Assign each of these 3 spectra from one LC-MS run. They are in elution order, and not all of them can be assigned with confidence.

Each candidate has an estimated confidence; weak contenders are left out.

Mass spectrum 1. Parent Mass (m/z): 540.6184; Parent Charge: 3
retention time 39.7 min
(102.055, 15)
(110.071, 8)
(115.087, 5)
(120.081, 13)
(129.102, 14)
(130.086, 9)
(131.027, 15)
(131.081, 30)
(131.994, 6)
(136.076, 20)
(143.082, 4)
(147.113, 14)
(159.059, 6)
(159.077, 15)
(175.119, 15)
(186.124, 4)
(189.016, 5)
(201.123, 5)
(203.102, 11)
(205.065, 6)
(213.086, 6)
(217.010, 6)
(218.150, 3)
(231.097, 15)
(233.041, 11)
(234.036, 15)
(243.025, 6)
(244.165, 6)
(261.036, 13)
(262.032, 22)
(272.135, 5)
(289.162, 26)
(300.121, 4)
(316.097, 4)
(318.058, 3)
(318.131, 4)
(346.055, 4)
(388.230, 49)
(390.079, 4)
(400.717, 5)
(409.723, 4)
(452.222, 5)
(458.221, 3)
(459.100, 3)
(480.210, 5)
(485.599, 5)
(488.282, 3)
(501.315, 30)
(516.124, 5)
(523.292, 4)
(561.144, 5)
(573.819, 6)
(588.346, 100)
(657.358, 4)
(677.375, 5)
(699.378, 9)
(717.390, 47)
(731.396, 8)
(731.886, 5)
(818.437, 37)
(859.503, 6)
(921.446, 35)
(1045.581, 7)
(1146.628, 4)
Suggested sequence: SASDLTWDNLK[Carbamidomethyl]GKK 0.20; SASDLTWDNLKGK[Carbamidomethyl]K 0.20
The peaks do not settle the modification site.
Precursor neutral mass: 1618.833 Da
Matched peaks for the first candidate:
131.08,a2
159.08,b2
147.11,y1
129.10,y1-18
130.09,y1-17
731.40,y12^2
1045.58,y8
573.82,y9^2
859.50,y7
523.29,y8^2
1146.63,y9

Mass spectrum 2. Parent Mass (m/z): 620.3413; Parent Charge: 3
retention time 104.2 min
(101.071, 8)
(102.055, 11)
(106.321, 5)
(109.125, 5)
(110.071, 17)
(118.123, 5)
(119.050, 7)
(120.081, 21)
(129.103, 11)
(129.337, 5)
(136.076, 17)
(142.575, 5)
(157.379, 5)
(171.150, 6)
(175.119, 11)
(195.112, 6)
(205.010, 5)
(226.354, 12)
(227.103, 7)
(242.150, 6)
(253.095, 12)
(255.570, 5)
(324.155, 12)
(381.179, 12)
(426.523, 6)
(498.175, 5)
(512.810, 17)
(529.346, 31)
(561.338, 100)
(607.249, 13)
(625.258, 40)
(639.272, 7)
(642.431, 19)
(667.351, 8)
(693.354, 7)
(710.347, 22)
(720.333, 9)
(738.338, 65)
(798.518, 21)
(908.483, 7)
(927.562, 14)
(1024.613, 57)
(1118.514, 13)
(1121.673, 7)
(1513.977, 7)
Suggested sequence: HDVGSELPPEGVLGALLR 0.99
Share of listed intensity explained: 76%
Precursor neutral mass: 1858.002 Da
Matched peaks:
561.34,y11^2
738.34,b7
1024.61,y10
625.26,b6
529.35,y5
710.35,a7
798.52,y8
642.43,y6
512.81,y10^2
110.07,H immonium
927.56,y9
607.25,b6-18
1118.51,b11
253.10,b2
324.16,internal-PPE
381.18,internal-PPEG
175.12,y1
102.06,E immonium
720.33,b7-18
1121.67,y11
227.10,internal-PE
195.11,internal-PP
242.15,internal-LGA

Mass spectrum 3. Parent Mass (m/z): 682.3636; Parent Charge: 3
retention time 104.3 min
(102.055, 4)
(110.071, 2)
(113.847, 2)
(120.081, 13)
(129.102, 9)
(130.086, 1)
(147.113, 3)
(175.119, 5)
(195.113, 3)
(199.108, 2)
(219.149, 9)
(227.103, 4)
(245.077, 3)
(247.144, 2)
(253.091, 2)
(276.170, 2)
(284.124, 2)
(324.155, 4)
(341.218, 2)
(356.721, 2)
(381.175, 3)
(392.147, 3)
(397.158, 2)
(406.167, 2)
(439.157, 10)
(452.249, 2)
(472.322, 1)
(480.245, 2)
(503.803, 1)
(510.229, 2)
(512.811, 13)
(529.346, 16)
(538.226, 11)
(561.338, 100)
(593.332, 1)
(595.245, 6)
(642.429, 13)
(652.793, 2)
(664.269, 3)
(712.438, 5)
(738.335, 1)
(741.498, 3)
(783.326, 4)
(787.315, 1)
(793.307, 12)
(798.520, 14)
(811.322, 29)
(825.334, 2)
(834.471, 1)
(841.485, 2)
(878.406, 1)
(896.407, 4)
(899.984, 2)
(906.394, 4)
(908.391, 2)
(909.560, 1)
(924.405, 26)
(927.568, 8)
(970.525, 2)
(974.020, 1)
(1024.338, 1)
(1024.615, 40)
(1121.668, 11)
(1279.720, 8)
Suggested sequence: ADHDVGSELPPEGVLGALLR 0.99
Share of listed intensity explained: 82%
Precursor neutral mass: 2044.069 Da
Matched peaks:
561.34,y11^2
1024.62,y10
811.32,b8
924.41,b9
529.35,y5
798.52,y8
512.81,y10^2
642.43,y6
793.31,b8-18
1121.67,y11
538.23,b5
439.16,b4
927.57,y9
595.25,b6
175.12,y1
324.16,internal-PPE
227.10,internal-PE
906.39,b9-18
102.06,E immonium
896.41,a9
783.33,a8
195.11,internal-PP
381.18,internal-PPEG
664.27,b7-18
741.50,y7
510.23,a5
480.25,internal-PPEGV
341.22,internal-VLGA
284.12,internal-PEG
110.07,H immonium
406.17,b8^2
397.16,b8-18^2
253.09,internal-DH
199.11,internal-PE-28
652.79,b13^2
472.32,y4
593.33,internal-PPEGVL
909.56,y9-18
503.80,y10-18^2

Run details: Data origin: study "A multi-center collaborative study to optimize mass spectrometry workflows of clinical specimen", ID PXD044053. The sample is from Homo sapiens. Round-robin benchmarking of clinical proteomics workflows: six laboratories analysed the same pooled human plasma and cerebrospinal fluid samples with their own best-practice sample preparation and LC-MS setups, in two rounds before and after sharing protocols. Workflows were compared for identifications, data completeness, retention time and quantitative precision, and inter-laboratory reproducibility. Digested with trypsin. The fragmentation method was HCD.